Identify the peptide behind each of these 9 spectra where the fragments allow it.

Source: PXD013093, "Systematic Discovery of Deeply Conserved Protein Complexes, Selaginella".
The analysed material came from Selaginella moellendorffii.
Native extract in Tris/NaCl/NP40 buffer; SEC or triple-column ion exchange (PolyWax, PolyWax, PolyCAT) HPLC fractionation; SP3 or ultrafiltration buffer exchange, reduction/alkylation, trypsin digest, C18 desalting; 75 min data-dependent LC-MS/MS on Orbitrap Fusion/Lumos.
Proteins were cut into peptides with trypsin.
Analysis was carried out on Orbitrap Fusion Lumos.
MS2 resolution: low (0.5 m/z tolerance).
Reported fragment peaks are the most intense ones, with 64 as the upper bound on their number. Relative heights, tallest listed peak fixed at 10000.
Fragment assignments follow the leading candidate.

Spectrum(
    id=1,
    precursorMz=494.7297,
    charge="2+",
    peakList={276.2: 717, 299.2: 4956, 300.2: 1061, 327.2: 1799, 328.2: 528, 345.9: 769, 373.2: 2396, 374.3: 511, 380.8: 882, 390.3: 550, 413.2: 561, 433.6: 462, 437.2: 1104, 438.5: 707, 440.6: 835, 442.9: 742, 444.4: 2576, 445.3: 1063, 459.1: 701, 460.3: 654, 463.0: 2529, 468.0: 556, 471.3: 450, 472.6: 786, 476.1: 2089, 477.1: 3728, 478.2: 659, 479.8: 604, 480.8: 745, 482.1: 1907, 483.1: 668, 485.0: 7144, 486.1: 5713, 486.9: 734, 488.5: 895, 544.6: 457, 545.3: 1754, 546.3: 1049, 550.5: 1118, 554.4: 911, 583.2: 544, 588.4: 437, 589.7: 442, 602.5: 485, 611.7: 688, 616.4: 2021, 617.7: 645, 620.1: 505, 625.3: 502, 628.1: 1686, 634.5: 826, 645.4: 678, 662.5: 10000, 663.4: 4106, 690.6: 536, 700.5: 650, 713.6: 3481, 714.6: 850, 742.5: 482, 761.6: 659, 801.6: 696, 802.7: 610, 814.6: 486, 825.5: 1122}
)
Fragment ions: 299.2: a(2); 327.2: b(2); 373.2: y(3); 374.3: y(3) 13C; 444.4: y(4); 445.3: y(4) 13C; 545.3: b(3); 588.4: a(4); 616.4: b(4); 645.4: y(5)-NH3; 662.5: y(5); 663.4: y(5) 13C; 814.6: b(6); 825.5: y(6)
Call: YYW[Dioxidation]APTR, 90%

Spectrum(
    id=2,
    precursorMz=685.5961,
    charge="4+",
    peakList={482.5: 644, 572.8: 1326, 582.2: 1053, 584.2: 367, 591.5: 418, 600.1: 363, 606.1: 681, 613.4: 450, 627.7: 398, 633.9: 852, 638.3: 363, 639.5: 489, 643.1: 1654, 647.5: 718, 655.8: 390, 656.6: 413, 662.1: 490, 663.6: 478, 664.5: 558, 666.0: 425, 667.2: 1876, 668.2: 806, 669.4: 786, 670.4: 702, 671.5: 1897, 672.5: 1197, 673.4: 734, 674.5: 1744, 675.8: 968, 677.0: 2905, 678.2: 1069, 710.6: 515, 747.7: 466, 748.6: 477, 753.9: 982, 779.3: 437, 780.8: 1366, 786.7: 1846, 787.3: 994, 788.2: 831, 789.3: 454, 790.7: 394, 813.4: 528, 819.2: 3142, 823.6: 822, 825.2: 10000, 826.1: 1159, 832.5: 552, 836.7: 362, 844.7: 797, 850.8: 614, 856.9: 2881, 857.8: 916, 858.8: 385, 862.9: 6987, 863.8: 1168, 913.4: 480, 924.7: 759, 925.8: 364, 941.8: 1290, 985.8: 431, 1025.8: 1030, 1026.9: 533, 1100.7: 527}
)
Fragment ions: 786.7: y(20)^3; 823.6: y(7); 825.2: y(21)^3; 844.7: y(15)^2; 862.9: y(22)^3
Call: GPLDNW[Dioxidation]VTHLSDPLHTTIIDTFSK, 70%; none of these, 30%

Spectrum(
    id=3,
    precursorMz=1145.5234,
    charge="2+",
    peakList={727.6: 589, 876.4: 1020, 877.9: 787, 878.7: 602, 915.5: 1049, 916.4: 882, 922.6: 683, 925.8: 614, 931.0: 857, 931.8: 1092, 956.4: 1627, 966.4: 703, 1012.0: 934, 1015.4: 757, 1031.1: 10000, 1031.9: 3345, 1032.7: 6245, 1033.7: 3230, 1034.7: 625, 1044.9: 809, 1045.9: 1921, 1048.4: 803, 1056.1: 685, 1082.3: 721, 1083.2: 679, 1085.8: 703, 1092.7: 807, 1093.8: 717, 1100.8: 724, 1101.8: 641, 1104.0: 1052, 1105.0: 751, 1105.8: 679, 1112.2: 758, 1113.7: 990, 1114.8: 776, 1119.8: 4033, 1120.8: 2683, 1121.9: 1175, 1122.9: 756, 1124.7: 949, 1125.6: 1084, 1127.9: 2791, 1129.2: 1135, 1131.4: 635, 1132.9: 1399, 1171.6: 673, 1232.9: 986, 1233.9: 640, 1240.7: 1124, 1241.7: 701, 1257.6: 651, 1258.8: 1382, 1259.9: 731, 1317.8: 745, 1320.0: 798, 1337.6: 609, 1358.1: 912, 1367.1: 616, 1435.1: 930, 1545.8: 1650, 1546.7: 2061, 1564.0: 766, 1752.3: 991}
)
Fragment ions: 727.6: b(6); 1032.7: y(8); 1033.7: y(8) 13C; 1119.8: y(9); 1120.8: y(9) 13C; 1171.6: b(10); 1232.9: y(10); 1233.9: y(10) 13C; 1240.7: b(11)-H2O; 1241.7: b(11)-H2O 13C; 1258.8: b(11); 1259.9: b(11) 13C; 1320.0: y(11); 1337.6: b(12)-H2O; 1435.1: y(12); 1564.0: y(13)
Call: VFM[Oxidation]ADFEDSLSPTW[Dioxidation]DNIVR, 35%; none of these, 65%

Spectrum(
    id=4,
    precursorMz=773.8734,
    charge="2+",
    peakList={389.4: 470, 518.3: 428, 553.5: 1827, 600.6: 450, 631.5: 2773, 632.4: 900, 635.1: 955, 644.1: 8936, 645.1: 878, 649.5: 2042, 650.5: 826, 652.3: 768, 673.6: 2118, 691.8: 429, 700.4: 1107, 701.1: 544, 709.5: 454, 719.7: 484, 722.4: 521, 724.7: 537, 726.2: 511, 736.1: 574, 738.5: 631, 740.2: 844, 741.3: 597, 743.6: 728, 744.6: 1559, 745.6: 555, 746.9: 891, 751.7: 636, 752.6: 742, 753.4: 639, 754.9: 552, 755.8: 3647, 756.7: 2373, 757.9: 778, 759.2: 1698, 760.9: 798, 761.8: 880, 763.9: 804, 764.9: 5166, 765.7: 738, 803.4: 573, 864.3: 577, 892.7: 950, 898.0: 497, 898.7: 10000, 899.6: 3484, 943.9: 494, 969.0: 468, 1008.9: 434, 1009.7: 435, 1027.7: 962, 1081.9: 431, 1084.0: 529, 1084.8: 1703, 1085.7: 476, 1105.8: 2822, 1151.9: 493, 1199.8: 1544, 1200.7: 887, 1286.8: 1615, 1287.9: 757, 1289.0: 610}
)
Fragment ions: 600.6: y(12)^2; 631.5: b(6)-H2O; 635.1: y(13)-H2O^2; 644.1: y(13)^2; 649.5: b(6); 650.5: b(6) 13C; 744.6: y(7); 745.6: y(7) 13C; 764.9: precursor-H2O^2; 898.7: y(9); 899.6: y(9) 13C; 1009.7: y(10)-H2O; 1027.7: y(10); 1084.8: y(11); 1085.7: y(11) 13C; 1199.8: y(12); 1200.7: y(12) 13C; 1286.8: y(13); 1287.9: y(13) 13C
Call: FLSN[Deamidated]GEPGPASQVDK, 98%

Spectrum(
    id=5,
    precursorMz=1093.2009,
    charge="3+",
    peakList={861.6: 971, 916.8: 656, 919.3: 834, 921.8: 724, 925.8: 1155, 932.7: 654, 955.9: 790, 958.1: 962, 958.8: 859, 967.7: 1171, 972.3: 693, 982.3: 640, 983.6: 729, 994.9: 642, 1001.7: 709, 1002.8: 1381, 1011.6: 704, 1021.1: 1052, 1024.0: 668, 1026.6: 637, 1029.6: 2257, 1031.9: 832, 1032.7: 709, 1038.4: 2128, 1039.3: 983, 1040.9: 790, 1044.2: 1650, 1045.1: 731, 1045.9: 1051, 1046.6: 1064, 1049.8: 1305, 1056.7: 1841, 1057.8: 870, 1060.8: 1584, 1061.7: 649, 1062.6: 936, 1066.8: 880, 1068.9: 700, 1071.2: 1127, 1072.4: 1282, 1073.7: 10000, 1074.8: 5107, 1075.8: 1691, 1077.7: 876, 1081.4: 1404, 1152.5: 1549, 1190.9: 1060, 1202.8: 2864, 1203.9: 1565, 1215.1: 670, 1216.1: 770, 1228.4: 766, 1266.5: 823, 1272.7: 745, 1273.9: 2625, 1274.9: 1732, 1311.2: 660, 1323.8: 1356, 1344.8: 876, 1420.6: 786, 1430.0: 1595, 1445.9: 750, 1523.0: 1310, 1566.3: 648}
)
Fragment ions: 958.8: b(18)-H2O^2 or y(9)-H2O; 967.7: b(18)^2; 1056.7: y(10)-NH3; 1057.8: y(10)-NH3 13C; 1062.6: b(10); 1073.7: y(10); 1074.8: y(10) 13C; 1190.9: b(11); 1202.8: y(11); 1203.9: y(11) 13C; 1266.5: b(24)^2; 1273.9: y(12); 1274.9: y(12) 13C; 1344.8: y(13); 1430.0: b(27)^2; 1445.9: y(14)
Call: FSSLADILTNKPEESAQ[Deamidated]TAAEPTQNNVGESK, 50%; FSSLADILTN[Deamidated]KPEESAQTAAEPTQNNVGESK, 25%; FSSLADILTNKPEESAQTAAEPTQNNVGESK at M+1, 10%; none of these, 15%

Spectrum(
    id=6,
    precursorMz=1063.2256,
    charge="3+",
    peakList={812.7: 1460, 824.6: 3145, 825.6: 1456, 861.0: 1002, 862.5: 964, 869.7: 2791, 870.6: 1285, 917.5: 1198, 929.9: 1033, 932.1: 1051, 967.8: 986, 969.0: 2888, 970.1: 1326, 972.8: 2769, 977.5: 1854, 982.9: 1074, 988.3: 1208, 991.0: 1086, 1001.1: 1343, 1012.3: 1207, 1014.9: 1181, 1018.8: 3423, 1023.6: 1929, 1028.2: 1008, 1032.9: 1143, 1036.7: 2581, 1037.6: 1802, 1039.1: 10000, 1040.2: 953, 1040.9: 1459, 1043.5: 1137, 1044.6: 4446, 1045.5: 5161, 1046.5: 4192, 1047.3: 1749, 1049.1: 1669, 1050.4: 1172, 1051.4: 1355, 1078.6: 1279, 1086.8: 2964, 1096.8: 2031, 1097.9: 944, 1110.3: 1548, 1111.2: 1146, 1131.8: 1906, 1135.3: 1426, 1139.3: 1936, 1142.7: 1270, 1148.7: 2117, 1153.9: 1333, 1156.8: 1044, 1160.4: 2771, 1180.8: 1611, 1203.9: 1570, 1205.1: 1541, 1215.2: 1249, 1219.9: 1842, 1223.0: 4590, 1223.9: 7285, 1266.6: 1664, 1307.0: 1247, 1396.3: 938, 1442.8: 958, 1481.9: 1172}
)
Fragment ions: 812.7: y(9); 824.6: b(9); 825.6: b(9) 13C; 869.7: y(10); 870.6: y(10) 13C; 1044.6: b(22)-H2O^2; 1110.3: b(23)^2; 1223.0: b(13)
Call: LVDIPSGAAPTSLPGM[Oxidation]PSPADDLVGPAASLAGLI at M+1, 60%; none of these, 40%

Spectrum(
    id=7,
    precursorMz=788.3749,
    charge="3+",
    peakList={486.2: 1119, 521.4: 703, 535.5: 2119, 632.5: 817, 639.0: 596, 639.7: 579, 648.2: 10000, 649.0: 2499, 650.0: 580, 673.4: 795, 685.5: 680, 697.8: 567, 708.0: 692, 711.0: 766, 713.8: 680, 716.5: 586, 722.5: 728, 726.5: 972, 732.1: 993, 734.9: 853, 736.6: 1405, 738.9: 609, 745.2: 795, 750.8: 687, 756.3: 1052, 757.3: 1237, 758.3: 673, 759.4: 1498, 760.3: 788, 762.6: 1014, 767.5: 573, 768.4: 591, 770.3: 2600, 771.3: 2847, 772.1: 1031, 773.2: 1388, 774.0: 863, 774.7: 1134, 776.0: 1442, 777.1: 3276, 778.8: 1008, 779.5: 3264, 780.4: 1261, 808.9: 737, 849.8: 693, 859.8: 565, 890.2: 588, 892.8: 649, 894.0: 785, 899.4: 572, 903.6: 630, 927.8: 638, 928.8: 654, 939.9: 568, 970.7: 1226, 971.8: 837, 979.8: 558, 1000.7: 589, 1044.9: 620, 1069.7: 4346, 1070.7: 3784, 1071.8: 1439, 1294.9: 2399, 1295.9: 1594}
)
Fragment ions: 486.2: b(8)^2; 535.5: b(9)^2; 648.2: y(11)^2; 697.8: y(12)^2; 736.6: b(6) or b(12)^2; 849.8: b(14)^2; 892.8: y(8); 970.7: b(8); 971.8: b(8) 13C; 979.8: y(9); 1044.9: y(18)^2; 1069.7: b(9); 1294.9: y(11); 1295.9: y(11) 13C
Call: FQHPEPYAVPW[Dioxidation]SPEGVTYAR, 85%; none of these, 15%

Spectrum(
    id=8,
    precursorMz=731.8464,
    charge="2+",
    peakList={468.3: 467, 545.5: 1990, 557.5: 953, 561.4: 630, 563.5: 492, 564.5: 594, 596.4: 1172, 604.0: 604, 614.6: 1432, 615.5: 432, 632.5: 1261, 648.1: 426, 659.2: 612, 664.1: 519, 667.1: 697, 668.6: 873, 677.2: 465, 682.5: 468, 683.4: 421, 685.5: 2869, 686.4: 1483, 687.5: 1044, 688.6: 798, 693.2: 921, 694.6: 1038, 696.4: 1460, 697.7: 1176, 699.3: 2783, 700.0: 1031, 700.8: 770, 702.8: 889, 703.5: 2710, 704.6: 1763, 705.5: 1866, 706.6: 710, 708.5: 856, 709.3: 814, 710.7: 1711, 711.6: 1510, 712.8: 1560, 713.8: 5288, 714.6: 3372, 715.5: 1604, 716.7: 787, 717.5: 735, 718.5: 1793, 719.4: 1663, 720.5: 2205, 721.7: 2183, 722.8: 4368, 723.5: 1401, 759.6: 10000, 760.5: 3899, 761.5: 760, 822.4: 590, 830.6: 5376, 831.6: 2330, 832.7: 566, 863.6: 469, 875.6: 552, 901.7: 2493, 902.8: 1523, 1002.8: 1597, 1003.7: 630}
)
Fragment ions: 561.4: b(5); 563.5: y(5); 632.5: b(6); 667.1: y(13)^2; 685.5: b(7)-H2O; 703.5: b(7); 722.8: precursor-H2O^2; 759.6: y(7); 760.5: y(7) 13C; 830.6: y(8); 831.6: y(8) 13C; 901.7: y(9); 902.8: y(9) 13C; 1002.8: y(10); 1003.7: y(10) 13C
Call: ESDQTAAPVETSAR at M+1, 75%; none of these, 25%

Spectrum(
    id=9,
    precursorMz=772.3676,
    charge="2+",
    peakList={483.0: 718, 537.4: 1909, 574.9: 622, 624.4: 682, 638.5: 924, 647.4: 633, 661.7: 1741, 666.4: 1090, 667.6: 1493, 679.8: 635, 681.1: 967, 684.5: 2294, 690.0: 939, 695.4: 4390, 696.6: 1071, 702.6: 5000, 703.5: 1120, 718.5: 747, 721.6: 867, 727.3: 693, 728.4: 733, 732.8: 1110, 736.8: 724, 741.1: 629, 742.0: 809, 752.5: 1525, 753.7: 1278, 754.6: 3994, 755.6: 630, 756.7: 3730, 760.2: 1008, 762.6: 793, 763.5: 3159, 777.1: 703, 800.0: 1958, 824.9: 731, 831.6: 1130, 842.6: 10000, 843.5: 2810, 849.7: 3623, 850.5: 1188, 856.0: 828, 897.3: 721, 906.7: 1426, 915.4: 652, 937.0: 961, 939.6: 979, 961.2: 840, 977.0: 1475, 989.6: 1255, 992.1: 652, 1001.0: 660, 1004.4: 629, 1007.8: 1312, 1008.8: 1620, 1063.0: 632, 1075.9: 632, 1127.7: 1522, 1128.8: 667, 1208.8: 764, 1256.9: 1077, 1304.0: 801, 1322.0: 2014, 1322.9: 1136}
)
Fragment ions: 537.4: y(6); 638.5: y(7); 684.5: b(7)-H2O; 695.4: y(8); 696.6: y(8) 13C; 702.6: b(7); 703.5: b(7) 13C; 763.5: precursor-H2O^2; 831.6: b(8)-H2O; 842.6: y(9); 843.5: y(9) 13C; 849.7: b(8); 850.5: b(8) 13C; 906.7: b(9); 989.6: b(10)-H2O; 1007.8: b(10); 1127.7: y(12); 1128.8: y(12) 13C; 1208.8: b(13); 1256.9: y(13); 1322.0: b(14); 1322.9: b(14) 13C
Call: STVEDGIFGTSGGIGF, 99%